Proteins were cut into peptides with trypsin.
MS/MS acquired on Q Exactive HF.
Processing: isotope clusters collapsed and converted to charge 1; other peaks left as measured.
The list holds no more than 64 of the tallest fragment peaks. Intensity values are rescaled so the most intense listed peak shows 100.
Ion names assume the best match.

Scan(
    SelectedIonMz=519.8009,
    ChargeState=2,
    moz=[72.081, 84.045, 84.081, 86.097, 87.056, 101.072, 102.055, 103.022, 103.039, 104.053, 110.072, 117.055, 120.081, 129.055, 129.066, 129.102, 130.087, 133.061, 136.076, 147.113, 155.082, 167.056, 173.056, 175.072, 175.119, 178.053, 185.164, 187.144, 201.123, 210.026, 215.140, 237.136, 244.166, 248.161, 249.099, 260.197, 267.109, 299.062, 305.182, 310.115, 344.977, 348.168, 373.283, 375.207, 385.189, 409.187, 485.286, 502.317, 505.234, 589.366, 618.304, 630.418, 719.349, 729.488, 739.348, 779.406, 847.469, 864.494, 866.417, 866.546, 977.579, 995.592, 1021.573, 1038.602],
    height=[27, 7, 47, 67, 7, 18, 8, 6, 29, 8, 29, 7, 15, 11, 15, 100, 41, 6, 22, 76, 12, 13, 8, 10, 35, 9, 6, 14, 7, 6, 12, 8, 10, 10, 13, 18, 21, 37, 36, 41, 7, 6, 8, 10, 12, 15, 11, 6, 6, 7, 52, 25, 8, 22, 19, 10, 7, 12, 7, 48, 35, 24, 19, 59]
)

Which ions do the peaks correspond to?
y(1)-H2O 129.10
y(1) 147.11
imm(L/I) 86.10
p 1038.60
y(7) 866.55
imm(K-NH3) 84.08
y(1)-NH3 130.09
b(2) 310.12
imm(H) 110.07
imm(V) 72.08
y(5) 630.42
y(6) 729.49
y(2) 260.20
b(3) 409.19
b(6) 779.41
imm(E) 102.06
y(3) 373.28
b(1) 173.06
imm(E-H2O) 84.05

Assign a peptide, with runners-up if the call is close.
[+43.0058]-EHVKELLK
Chance of being right: 85%

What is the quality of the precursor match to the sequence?
The error is +0.3 ppm, given a calculated m/z of 519.8007.